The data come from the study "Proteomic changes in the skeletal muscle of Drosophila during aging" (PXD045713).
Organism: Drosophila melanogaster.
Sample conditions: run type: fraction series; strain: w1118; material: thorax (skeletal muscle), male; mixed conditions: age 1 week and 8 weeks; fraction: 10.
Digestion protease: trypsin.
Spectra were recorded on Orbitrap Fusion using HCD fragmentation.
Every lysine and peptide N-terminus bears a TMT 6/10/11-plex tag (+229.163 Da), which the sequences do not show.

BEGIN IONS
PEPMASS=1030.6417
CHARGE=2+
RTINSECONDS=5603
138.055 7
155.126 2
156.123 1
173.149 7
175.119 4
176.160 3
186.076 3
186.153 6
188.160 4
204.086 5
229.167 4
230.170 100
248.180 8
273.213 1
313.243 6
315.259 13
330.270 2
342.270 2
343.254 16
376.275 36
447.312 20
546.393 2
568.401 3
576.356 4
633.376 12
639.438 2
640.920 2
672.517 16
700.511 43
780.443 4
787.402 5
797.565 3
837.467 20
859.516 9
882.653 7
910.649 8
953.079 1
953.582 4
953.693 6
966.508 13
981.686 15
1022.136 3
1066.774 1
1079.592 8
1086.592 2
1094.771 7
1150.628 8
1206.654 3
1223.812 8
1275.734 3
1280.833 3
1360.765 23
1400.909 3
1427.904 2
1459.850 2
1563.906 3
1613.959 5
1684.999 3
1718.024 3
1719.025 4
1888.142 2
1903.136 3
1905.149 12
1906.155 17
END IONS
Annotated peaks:
y1 376.275
y2 447.312
y3 576.356
y4 633.376
y5 780.443
y6 837.467
y7 966.508
y8 1079.592
y9 1150.628
y11 1360.765
y12 1718.024
y12²⁺ 859.516
b1 343.254
b2 700.511
b3 797.565
b4 910.649
b5 981.686
b6 1094.771
b7 1223.812
b8 1280.833
b8²⁺ 640.920
b9 1427.904
b11 1613.959
b12 1684.999
a1 315.259
a2 672.517
a4 882.653
a5 953.693
a6 1066.774
int KPL 568.401
int KPLA 639.438
cleaved tag 230.170
y12+i 1719.025
Call: IKPLAIEGFGEAK - confident, 99%
Modified residues: only the fixed ones
Elemental formula: C88[13C]12H165N18[15N]3O24
Mass error: +1.9 ppm
Intensity explained: 76%
Bonds covered: 12 of 12
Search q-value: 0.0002
Residues the ladder does not order: none